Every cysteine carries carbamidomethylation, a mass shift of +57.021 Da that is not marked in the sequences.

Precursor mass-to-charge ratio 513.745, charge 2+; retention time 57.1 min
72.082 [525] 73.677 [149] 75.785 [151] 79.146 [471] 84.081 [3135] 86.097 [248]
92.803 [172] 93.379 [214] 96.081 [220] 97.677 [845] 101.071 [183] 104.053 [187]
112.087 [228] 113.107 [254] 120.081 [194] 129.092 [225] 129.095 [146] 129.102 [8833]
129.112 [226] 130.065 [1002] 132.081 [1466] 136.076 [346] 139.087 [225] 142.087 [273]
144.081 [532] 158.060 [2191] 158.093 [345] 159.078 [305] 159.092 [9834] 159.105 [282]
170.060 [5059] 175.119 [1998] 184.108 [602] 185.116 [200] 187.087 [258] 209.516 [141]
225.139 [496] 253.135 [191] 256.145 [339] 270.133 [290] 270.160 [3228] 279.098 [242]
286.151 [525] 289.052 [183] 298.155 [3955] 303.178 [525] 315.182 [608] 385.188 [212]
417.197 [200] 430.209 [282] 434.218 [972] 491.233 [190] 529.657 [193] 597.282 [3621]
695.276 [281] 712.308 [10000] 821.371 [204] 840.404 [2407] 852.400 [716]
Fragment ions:
* 175.119 = y1
* 303.178 = y2
* 434.218 = y3
* 597.282 = y4
* 712.308 = y5
* 840.404 = y6
* 315.182 = b2
* 430.209 = b3
* 158.093 = y1-NH3
* 286.151 = y2-NH3
* 695.276 = y5-NH3
* 298.155 = b2-NH3
* 279.098 = internal-DY
* 84.081 = K-NH3 immonium
* 101.071 = Q immonium
* 104.053 = M immonium
* 112.087 = R-NH3 immonium
* 129.112 = R immonium
* 136.076 = Y immonium
* 159.092 = W immonium
Best candidate: WKDYMQR (0.99)
Formula: C46H67N13O12S | Calculated monoisotopic mass: 1025.4753 Da | Explained intensity: 56% | Bond coverage: 6 of 6 | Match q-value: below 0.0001 | Precursor neutral mass: 1025.475 Da

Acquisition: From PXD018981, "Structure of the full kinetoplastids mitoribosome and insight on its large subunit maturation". Organisms in this study: Leishmania tarentolae and Trypanosoma cruzi cruzi. Peptides were generated by digestion with trypsin. Fragmentation: HCD; instrument: Q Exactive.